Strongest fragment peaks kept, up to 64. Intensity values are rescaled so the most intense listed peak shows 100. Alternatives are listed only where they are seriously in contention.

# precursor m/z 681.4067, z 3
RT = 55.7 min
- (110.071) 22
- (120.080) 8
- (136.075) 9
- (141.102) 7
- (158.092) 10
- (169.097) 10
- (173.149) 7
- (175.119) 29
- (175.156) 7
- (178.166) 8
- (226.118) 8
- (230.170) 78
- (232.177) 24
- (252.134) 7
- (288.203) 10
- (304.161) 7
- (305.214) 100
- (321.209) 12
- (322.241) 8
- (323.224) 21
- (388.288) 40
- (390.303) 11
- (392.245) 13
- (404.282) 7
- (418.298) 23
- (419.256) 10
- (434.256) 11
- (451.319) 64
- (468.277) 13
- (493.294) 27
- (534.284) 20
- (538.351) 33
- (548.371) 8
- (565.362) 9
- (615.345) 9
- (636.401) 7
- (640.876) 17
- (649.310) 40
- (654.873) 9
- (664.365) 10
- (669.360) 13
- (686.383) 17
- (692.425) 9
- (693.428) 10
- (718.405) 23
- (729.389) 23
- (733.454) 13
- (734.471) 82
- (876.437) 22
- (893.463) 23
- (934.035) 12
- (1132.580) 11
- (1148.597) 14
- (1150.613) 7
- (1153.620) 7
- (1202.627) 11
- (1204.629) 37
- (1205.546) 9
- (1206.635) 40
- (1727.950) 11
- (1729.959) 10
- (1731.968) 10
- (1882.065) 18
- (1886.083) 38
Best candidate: (tmtpro)-NDDLNK(tmtpro)PVSK(tmtpro)
Conf.: 99%
Other possibilities: n/a
Molecular formula: C71[13C]21H155N17[15N]6O27
Intensity explained: 31%
Backbone bonds with an ion: 7 of 9
Measured neutral mass: 2041.198 Da
Residues whose order the peaks leave open: L4-N5, P7-V8
Matched peaks: {"305.21": "tag ion", "419.26": "b1", "451.32": "y1", "534.28": "b2", "538.35": "y2", "649.31": "b3", "654.87": "b6++", "734.47": "y4", "876.44": "b5"}

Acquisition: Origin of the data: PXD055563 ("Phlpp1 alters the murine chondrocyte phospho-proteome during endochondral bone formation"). The analysed material came from Mus musculus. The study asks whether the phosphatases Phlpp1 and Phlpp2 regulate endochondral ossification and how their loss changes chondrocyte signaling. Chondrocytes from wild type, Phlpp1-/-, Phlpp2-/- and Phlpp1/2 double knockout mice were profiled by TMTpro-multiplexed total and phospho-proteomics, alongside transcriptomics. Conditions of this sample: material: chondrocytes; extract: total protein (unenriched); fraction: 06. Proteolysis: trypsin. Which instrument? Orbitrap Fusion Lumos.